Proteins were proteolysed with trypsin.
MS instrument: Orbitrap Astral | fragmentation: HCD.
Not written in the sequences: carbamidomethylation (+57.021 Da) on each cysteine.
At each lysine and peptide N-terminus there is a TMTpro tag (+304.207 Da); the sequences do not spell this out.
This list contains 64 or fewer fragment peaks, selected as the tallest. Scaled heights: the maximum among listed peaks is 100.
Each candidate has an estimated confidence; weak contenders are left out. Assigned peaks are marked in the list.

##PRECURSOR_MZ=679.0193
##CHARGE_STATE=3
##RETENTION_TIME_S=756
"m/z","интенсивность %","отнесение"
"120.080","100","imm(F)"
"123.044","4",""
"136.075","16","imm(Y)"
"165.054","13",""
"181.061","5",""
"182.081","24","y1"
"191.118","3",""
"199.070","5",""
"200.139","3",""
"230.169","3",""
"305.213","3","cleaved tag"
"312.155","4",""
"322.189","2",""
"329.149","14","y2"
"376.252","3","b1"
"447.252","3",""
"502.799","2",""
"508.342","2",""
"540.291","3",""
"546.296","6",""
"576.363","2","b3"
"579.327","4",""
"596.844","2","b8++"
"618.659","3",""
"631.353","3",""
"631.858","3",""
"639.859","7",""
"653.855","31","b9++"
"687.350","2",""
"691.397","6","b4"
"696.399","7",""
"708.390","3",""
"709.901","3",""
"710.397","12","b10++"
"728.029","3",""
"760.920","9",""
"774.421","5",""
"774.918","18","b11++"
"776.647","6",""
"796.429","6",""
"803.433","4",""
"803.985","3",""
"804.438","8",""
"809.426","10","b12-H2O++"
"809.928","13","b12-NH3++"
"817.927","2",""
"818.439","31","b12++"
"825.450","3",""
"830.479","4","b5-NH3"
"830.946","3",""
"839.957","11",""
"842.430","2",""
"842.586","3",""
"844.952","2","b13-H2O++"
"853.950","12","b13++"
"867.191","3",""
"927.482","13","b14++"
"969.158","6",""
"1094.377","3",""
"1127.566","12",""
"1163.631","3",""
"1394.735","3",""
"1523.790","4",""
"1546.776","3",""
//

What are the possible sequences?
ASLDRPFTNLESAFY - high, 99%

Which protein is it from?
Dolichyl-diphosphooligosaccharide--protein glycosyltransferase subunit 2 (RPN2, P04844), residues 39 to 53.

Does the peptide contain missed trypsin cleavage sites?
Zero.

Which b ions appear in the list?
b1, b3, b4, b8, b9, b10, b11, b12, b13 and b14.

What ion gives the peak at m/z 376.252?
m/z 376.252 = b1; the first residue (A), charge 1+.